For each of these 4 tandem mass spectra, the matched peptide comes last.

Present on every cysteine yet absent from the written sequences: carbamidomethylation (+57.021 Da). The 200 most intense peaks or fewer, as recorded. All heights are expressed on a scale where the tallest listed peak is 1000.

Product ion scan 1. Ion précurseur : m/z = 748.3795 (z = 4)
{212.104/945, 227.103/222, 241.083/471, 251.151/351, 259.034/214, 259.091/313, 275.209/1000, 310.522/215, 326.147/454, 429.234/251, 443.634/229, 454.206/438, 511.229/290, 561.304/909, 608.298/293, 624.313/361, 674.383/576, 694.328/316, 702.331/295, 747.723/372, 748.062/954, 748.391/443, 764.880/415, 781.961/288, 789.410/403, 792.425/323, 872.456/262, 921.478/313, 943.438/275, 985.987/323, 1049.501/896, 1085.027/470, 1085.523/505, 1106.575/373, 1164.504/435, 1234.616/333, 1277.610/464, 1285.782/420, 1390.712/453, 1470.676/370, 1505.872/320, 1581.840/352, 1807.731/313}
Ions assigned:
275.209	y(2)
561.304	y(5)
1049.501	y(9)
674.383	y(6)
1085.523	y(19)++ 13C
1085.027	y(19)++
1277.610	y(11)
326.147	int. PNN
1390.712	y(12)
454.206	int. PNNQ
1164.504	y(10)
789.410	y(7)
624.313	int. PNNQGI
511.229	int. PNNQG
Candidates, best first:
* VVPNNQGIAQEEALHLIDEMDLNGDKK (prob. 90%)
Backbone bonds with an ion: 9 of 26

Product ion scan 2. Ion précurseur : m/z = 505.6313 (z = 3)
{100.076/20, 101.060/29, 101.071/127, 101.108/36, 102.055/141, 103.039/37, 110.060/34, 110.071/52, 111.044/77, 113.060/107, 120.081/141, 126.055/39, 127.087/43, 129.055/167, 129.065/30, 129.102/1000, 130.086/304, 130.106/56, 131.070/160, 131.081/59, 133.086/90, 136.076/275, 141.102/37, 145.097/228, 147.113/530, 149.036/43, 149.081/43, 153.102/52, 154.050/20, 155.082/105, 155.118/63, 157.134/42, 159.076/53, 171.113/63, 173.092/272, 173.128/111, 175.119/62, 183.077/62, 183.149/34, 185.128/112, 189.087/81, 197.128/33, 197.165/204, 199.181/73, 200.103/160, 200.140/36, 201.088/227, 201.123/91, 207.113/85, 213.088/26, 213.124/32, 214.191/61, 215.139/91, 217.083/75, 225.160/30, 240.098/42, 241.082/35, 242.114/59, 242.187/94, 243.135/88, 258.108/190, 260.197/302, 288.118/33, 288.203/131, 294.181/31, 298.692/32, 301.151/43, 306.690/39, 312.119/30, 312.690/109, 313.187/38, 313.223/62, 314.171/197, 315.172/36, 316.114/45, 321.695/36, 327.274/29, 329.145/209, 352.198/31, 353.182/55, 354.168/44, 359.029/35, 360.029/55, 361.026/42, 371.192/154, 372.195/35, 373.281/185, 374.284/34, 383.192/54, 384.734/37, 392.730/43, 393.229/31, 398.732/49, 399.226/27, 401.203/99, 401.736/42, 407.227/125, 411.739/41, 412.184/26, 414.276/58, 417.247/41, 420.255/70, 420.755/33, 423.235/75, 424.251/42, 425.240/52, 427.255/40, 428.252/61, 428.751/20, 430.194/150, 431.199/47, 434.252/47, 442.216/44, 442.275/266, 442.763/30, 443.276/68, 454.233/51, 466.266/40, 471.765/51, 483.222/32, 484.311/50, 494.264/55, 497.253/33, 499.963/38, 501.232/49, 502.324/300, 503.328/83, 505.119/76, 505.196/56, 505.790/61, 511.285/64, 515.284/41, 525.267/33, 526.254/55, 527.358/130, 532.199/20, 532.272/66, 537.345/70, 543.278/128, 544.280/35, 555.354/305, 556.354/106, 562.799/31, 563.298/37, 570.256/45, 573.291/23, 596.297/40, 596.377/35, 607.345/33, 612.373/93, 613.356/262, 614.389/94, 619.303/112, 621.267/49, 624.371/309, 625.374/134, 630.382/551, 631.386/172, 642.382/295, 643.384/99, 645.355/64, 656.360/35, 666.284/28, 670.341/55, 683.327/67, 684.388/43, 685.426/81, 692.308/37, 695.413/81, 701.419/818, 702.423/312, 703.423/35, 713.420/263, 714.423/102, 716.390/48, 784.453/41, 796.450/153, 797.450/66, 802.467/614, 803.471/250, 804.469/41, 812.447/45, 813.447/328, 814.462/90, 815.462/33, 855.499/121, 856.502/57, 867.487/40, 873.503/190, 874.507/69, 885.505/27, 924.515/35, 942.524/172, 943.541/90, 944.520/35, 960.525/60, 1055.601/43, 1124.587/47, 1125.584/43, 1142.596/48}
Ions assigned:
129.102	y(1)-H2O
701.419	y(6)
802.467	y(7)
630.382	y(5)
147.113	y(1)
702.423	y(6) 13C
624.371	b(6)-H2O
555.354	b(5)
130.086	y(1)-NH3
260.197	y(2)
502.324	y(4)
642.382	b(6)
173.092	int. AT
713.420	b(7)
613.356	y(5)-NH3
803.471	y(7) 13C
145.097	int. AT-CO
201.088	int. AE
329.145	int. AQE
314.171	int. IAE
873.503	y(8)
258.108	int. QE
373.281	y(3)
631.386	y(5) 13C
942.524	y(9)-H2O
200.103	int. AQ
371.192	int. QEI
796.450	b(8)-H2O
430.194	int. TAQE
102.055	immonium E
625.374	b(6)-H2O 13C
527.358	a(5)
101.071	immonium Q
855.499	y(8)-H2O
185.128	int. IA
173.128	int. LS-CO
312.690	b(6)-H2O++
556.354	b(5) 13C
155.082	int. AT-H2O
714.423	b(7) 13C
401.203	int. AELS
643.384	b(6) 13C
614.389	a(6)
242.187	b(2)
612.373	y(5)-H2O
201.123	int. LS
215.139	int. EL-CO
814.462	b(8)
243.135	int. EL
503.328	y(4) 13C
695.413	b(7)-H2O
685.426	a(7)
537.345	b(5)-H2O
874.507	y(8) 13C
797.450	b(8)-H2O 13C
313.223	b(3)
183.077	int. AE-H2O
428.252	y(8)-H2O++
214.191	a(2)
131.081	int. SA-CO
856.502	y(8)-H2O 13C
130.106	y(1)-H2O 13C
353.182	int. QEI-H2O
159.076	int. SA
425.240	b(4)-NH3
471.765	y(9)-H2O++
484.311	y(4)-H2O
398.732	b(8)-H2O++
1142.596	b(11)
1124.587	b(11)-H2O
434.252	b(9)-H2O++
431.199	int. TAQE 13C
301.151	int. TAQ
392.730	y(7)-H2O++
1055.601	y(10)-H2O
1125.584	b(11)-H2O 13C
684.388	y(6)-NH3
424.251	b(4)-H2O
401.736	y(7)++
157.134	int. IA-CO
240.098	int. QE-H2O
804.469	y(7) 13C2
784.453	y(7)-H2O
867.487	b(9)-H2O
427.255	int. IAEL
306.690	y(5)-H2O++
563.298	b(11)-NH3++
321.695	b(6)++
315.172	int. IAE 13C
101.108	a(1)
372.195	int. QEI 13C
703.423	y(6) 13C2
374.284	y(3) 13C
815.462	b(8) 13C
213.124	b(4)-NH3++
393.229	y(7)-H2O++ 13C
562.799	b(11)-H2O++
225.160	b(2)-NH3
885.505	b(9)
399.226	b(8)-NH3++
428.751	y(8)-H2O++ 13C
Candidates, best first:
* KIAELSATAQEIIK (prob. 99%)
Backbone bonds with an ion: 11 of 13

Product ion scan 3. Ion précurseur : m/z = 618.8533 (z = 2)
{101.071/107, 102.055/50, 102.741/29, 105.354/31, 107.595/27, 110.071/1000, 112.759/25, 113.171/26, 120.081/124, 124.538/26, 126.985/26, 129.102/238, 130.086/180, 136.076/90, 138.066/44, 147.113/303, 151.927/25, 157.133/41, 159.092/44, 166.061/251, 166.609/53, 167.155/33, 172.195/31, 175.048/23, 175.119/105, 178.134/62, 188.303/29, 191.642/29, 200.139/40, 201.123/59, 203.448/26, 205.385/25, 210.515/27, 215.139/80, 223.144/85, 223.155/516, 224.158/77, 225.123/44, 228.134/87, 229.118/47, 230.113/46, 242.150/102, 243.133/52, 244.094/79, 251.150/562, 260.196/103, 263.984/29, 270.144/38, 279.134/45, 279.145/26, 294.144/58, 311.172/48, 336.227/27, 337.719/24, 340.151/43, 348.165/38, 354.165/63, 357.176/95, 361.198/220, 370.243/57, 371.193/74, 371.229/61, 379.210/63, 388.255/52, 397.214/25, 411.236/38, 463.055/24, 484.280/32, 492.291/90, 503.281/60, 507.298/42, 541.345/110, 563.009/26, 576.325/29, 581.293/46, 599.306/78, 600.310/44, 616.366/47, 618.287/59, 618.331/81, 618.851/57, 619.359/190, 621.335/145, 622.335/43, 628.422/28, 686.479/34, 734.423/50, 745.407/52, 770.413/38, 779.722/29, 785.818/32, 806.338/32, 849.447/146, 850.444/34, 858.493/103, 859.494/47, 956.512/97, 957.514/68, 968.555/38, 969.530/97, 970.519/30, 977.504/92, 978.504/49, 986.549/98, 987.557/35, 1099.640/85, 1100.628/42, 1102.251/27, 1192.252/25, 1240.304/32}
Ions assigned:
110.071	immonium H
251.150	b(2)
223.155	a(2)
147.113	y(1)
129.102	y(1)-H2O
361.198	b(3)-H2O
130.086	y(1)-NH3
849.447	b(7)
621.335	b(5)
101.071	immonium Q
858.493	y(7)
260.196	y(2)
242.150	int. LQ
986.549	y(8)
969.530	y(8)-NH3
357.176	int. LDQ
977.504	b(8)
492.291	b(4)
1099.640	y(9)
215.139	int. LE-CO
244.094	int. DQ
224.158	a(2) 13C
371.193	int. QLE
379.210	b(3)
371.229	y(3)-NH3
503.281	y(4)
201.123	int. LD-CO
370.243	y(3)-H2O
618.851	parent++
243.133	int. LE
388.255	y(3)
745.407	y(6)
734.423	b(6)
102.055	immonium E
978.504	b(8) 13C
311.172	b(5)++
229.118	int. LD
616.366	y(5)
859.494	y(7) 13C
225.123	int. LE-H2O
622.335	b(5) 13C
987.557	y(8) 13C
850.444	b(7) 13C
484.280	int. LQLE
Candidates, best first:
* HLQLELDQLK (prob. 99%)
Backbone bonds with an ion: 9 of 9

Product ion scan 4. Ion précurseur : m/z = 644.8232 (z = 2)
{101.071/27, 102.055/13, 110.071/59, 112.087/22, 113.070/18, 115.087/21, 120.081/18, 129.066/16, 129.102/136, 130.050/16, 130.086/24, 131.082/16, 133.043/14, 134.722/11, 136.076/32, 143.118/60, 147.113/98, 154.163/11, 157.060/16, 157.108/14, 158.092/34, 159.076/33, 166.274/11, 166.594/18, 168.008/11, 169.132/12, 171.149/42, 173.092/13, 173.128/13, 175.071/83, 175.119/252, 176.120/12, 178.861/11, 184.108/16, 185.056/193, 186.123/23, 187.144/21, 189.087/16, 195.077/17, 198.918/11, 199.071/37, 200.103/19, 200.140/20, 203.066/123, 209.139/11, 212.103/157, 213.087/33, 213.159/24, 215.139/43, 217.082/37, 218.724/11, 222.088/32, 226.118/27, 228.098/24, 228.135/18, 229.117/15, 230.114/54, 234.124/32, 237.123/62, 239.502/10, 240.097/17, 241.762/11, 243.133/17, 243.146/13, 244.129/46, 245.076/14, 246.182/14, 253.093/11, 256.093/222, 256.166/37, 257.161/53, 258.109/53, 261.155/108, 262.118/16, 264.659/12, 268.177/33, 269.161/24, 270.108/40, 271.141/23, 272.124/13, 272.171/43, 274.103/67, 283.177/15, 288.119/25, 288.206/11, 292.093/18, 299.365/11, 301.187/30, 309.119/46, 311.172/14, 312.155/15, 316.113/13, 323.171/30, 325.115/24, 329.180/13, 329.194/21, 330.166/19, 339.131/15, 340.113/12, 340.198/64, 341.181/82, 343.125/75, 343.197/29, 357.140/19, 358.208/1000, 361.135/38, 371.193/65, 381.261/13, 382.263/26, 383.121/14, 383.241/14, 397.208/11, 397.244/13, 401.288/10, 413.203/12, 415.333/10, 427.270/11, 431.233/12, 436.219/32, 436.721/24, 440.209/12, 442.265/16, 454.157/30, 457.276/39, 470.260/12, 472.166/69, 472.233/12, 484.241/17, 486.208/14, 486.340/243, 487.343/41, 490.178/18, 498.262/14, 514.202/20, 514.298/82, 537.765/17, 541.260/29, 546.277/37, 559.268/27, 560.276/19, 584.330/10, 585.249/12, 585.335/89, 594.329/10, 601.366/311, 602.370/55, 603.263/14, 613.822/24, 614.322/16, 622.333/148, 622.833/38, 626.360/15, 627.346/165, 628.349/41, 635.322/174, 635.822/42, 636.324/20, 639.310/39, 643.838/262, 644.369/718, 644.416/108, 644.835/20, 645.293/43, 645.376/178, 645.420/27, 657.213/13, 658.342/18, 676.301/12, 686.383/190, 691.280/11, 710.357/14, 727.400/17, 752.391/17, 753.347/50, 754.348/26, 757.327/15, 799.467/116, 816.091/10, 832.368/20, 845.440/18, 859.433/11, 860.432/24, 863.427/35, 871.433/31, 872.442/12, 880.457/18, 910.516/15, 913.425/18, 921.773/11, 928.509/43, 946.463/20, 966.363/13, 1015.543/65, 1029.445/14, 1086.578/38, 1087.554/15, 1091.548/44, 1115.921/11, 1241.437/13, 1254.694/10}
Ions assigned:
358.208	y(3)
256.093	b(3)-H2O
185.056	b(2)-H2O
686.383	y(7)
212.103	int. PN
129.102	y(1)-H2O
203.066	b(2)
799.467	y(8)
261.155	y(2)
147.113	y(1)
585.335	y(6)
175.071	a(2)
341.181	y(3)-NH3
514.298	y(5)
343.125	b(4)-H2O
472.166	b(5)-H2O
274.103	b(3)
1015.543	y(10)
340.198	y(3)-H2O
230.114	int. TAG
244.129	y(2)-NH3
215.139	int. LT
928.509	y(9)
270.108	int. ASE-H2O
457.276	y(4)
1086.578	y(11)
361.135	b(4)
199.071	int. SE-H2O
217.082	int. SE
159.076	int. SA
343.197	int. LTAG
101.071	int. AG-CO
288.119	int. ASE
130.086	y(1)-NH3
187.144	int. LT-CO
832.368	b(9)
330.166	int. SEL
913.425	b(10)-H2O
490.178	b(5)
228.135	int. AGV
243.133	int. EL
184.108	int. PN-CO
189.087	int. SE-CO
129.066	int. AG
131.082	int. SA-CO
312.155	int. SEL-H2O
603.263	b(6)
311.172	int. VPN
102.055	immonium E
173.092	int. TA
329.180	int. TAGV
243.146	y(2)-H2O
585.249	b(6)-H2O
Candidates, best first:
* DSASELTAGVPNK (prob. 99%)
Backbone bonds with an ion: 11 of 12

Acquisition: organism=Homo sapiens. Fragmented by HCD.